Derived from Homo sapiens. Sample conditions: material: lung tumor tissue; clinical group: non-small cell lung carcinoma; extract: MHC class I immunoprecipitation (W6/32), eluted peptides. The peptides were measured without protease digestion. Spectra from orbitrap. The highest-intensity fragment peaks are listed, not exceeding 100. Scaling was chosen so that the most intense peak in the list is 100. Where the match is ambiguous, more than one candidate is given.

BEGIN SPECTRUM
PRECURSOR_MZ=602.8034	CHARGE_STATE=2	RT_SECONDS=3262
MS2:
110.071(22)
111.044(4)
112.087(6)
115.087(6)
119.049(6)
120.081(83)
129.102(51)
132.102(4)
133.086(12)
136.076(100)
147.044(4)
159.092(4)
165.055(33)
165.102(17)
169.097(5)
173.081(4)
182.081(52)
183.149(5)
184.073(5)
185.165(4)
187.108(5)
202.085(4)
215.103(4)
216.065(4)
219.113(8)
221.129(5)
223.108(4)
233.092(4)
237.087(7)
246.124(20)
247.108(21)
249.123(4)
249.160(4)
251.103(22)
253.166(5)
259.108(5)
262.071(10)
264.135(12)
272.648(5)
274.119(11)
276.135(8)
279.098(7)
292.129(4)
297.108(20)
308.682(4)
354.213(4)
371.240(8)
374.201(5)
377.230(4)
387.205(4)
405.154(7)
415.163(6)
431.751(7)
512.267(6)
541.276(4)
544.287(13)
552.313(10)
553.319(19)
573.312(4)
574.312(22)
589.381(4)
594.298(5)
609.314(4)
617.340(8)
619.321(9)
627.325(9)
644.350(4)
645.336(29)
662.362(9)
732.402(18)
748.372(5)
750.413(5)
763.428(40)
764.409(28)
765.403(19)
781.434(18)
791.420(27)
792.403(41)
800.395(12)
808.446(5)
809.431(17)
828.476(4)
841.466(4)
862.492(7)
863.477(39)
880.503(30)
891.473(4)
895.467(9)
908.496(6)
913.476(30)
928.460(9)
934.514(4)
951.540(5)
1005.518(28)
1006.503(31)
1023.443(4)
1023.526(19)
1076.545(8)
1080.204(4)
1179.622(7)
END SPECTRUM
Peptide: QYIRTFVDY
Confidence: 0.99
Modified residues: none; Molecular formula: C57H81N13O16; Monoisotopic mass: 1203.5924 Da; Mass error: -0.1 ppm; Intensity explained: 51%; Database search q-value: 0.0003; From protein: Monoacylglycerol lipase ABHD2 (ABHD2, P08910); Order not fixed by the main ion series: R4-T5
Fragment matches: imm R-17 (112.087), imm F (120.081), imm Y (136.076), y1 (182.081), int. VD-28 (187.108), int. VD (215.103), int. TF-28 (221.129), int. TF (249.123), a2 (264.135), b4-17(2+) (272.648), b2-18 (274.119), y2-18 (279.098), b2 (292.129), y2 (297.108), int. IRT (371.240), b3-18 (387.205), b8(2+) (512.267), b4-17 (544.287), b5-18 (644.350), b5-17 (645.336), b5 (662.362), a6 (781.434), b6-18 (791.420), b6-17 (792.403), y6 (800.395), b6 (809.431), a7 (880.503), b7-17 (891.473), y7-18 (895.467), b7 (908.496), y7 (913.476), b8-18 (1005.518), b8-17 (1006.503), b8 (1023.526), y8 (1076.545)